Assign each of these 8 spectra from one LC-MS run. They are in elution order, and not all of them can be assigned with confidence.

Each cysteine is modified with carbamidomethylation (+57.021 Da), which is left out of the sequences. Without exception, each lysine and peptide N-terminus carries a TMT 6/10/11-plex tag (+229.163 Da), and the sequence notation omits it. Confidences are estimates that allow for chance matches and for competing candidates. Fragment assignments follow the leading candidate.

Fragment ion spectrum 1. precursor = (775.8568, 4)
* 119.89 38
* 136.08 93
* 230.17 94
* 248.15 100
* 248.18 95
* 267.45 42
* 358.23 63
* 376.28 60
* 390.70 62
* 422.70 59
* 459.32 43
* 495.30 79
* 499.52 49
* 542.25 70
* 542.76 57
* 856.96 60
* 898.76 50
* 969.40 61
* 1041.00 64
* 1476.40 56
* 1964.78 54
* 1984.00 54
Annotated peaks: none
Proposed sequence: no reliable match
Measured neutral mass: 3099.398 Da

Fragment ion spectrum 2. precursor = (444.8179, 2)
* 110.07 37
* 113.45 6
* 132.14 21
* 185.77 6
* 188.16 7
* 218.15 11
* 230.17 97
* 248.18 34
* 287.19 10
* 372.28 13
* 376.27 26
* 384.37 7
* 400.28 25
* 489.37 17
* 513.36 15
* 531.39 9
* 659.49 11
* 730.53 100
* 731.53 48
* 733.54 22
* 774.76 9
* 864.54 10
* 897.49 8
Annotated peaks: none
Proposed sequence: no confident match
Measured neutral mass: 887.621 Da

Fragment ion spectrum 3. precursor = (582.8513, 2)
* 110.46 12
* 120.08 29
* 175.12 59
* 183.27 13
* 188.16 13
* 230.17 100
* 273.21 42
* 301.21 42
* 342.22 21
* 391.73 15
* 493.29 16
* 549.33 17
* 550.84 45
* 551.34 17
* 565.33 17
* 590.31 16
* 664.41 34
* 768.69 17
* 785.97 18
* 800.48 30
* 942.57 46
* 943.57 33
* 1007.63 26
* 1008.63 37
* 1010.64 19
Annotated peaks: none
Proposed sequence: unknown
Measured neutral mass: 1163.688 Da

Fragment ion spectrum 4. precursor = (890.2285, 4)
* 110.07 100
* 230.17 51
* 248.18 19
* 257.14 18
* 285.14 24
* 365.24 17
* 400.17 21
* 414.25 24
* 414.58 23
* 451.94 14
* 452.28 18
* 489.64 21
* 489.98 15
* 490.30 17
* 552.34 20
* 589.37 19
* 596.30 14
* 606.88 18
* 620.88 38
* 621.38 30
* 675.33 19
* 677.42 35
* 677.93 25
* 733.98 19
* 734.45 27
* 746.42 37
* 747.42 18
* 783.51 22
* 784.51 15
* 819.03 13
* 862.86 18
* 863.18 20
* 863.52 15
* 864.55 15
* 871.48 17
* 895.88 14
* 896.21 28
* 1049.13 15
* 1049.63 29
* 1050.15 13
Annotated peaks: none
Proposed sequence: not identified
Measured neutral mass: 3556.885 Da

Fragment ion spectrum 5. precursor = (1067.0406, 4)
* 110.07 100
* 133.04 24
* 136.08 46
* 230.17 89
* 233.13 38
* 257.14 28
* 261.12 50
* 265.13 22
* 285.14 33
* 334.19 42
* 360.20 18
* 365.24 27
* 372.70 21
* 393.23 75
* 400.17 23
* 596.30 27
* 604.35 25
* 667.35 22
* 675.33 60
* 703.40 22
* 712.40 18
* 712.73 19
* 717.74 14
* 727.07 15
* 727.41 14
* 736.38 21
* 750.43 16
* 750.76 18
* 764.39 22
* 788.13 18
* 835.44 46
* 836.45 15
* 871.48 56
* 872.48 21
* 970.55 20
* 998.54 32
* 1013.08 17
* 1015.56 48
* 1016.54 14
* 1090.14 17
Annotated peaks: none
Proposed sequence: not identified
Measured neutral mass: 4264.133 Da

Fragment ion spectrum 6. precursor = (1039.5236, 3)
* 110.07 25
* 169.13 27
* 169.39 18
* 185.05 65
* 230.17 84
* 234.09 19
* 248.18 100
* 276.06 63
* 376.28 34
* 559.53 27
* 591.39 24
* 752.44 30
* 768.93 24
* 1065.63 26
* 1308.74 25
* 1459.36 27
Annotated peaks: none
Proposed sequence: not identified
Measured neutral mass: 3115.549 Da

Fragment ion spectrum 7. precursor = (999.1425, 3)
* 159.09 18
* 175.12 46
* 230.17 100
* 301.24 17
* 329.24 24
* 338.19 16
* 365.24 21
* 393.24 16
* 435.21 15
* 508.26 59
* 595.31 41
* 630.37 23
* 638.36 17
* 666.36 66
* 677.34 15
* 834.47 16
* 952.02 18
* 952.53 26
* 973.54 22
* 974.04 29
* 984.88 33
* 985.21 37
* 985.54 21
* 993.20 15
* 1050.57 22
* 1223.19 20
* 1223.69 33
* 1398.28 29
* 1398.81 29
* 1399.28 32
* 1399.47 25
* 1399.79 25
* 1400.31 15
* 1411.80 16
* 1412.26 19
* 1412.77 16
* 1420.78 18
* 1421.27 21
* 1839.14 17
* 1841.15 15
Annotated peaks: none
Proposed sequence: unassigned
Measured neutral mass: 2994.406 Da

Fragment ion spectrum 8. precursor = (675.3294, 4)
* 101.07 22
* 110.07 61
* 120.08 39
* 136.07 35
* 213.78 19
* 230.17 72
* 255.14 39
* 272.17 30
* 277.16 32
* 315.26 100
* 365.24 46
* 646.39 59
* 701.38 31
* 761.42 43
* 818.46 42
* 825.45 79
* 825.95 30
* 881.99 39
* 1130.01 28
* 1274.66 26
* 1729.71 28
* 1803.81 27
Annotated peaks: none
Proposed sequence: no reliable match
Measured neutral mass: 2697.288 Da

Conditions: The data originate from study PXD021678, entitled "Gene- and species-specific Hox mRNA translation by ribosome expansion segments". The sample under study is from Mus musculus. Experimental condition: strain: FVB; material: embryo lysate; time: embryonic day 11.5; extract: 4xS1m aptamer RNA pulldown, RNase A eluate. The protease used was trypsin. Instrument = LTQ Orbitrap Elite; fragmentation = HCD. Expect fragment mass errors of up to 0.5 m/z.